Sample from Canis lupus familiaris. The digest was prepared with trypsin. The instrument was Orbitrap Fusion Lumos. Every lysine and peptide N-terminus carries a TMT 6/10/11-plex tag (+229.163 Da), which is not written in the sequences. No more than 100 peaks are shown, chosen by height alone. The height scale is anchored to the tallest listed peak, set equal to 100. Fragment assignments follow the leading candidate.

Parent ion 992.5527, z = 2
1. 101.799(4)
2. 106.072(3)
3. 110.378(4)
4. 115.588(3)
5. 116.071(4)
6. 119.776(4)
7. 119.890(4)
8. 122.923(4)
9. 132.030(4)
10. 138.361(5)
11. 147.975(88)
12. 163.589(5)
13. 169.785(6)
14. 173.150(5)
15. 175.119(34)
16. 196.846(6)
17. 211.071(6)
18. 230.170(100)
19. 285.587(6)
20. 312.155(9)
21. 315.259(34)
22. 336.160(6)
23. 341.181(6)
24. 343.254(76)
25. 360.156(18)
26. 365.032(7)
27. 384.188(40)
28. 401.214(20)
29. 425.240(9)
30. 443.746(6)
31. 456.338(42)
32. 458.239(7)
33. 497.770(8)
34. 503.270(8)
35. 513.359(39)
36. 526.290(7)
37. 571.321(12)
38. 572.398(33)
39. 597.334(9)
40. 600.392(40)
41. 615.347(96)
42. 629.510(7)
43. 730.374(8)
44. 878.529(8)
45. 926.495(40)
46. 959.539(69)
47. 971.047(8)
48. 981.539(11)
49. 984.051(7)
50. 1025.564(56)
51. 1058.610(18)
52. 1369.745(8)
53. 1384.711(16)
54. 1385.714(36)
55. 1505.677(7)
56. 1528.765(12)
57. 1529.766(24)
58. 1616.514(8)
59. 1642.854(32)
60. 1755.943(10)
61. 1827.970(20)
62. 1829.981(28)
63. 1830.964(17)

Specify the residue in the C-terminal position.
The residue is arginine (R).

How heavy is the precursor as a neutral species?
The value is 1983.091 Da, the product of (m/z − 1.00728) and 2.

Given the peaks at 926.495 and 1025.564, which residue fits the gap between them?
The spacing comes out at 99.069. That corresponds to valine (V), residue mass 99.068.

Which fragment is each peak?
y1+ +R: 175.119
y3+ +PE: 401.214
y5+ +IT: 615.347
y6+ +D: 730.374
y8+ +PV: 926.495
y9+ +V: 1025.564
y12+ +PFD: 1384.711
y14+ +GS: 1528.765
b1+ +L: 343.254
b2+ +L: 456.338
b3+ +G: 513.359
b4+ +S: 600.392
b7+ +PFD: 959.539
b8+ +V: 1058.610
b11+ +PVD: 1369.745
y3-NH3+: 384.188
y5-H2O+: 597.334
a1+: 315.259
a4+: 572.398
internal DVP: 312.155
internal PFD: 360.156
internal PVDI: 425.240
internal PVDIT: 526.290
cleaved tag: 230.170

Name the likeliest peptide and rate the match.
- LLGSPFDVPVDITPER, 0.99

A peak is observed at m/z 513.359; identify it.
The ion b3+ accounts for m/z 513.359: the first 3 residues (LLG), charge 1+.

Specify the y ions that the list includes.
y1, y3, y5, y6, y8, y9, y12 and y14.

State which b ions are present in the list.
b1, b2, b3, b4, b7, b8 and b11.